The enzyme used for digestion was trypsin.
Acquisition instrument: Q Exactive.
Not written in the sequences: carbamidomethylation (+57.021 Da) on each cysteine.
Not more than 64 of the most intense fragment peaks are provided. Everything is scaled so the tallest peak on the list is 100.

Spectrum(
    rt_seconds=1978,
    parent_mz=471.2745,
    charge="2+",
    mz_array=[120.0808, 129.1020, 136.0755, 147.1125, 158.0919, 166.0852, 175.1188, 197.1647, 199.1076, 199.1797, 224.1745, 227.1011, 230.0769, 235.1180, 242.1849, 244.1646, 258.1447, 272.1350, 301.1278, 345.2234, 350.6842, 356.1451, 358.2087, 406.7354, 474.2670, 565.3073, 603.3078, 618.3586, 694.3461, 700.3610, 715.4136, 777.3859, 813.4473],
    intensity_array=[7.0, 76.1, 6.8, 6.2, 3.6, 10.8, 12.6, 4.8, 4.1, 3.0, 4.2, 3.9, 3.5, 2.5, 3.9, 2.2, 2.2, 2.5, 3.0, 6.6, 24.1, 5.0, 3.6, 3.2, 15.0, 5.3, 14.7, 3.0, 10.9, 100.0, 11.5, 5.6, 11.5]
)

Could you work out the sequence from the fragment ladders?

The precursor has m/z 471.2745 and charge 2+, which gives a neutral mass of 940.534 Da.

y-ion ladder, read starting at the C-terminus, from H2O plus a proton (19.018):
y1 175.1188: +156.1010 = R
y3 345.2234: +170.1046 = possibly A + V, or G + L/I (order not shown)
y4 474.2670: +129.0436 = E
y5 603.3078: +129.0408 = E
y6 700.3610: +97.0532 = P
y7 813.4473: +113.0863 = L/I
MH+ minus the last y ion: 128.09 = K

What the steps support is KLPEE<gap 170.1046>R; they leave the rest open. I and L are not distinguished.

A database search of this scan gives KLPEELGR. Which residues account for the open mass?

- LG: calculated 170.106, observed 170.1046
The whole peptide comes to 940.534 Da, against 940.534 measured.

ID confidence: confident, 99%
Fragment assignments:
  700.3610 y(6)
  350.6842 y(6)(2+)
  474.2670 y(4)
  603.3078 y(5)
  175.1188 y(1)
  813.4473 y(7)
  345.2234 y(3)
  356.1451 int(PEE)
  224.1745 b(2)-H2O
  199.1076 int(PE-CO)
  227.1011 int(PE)
  242.1849 b(2)
  158.0919 y(1)-NH3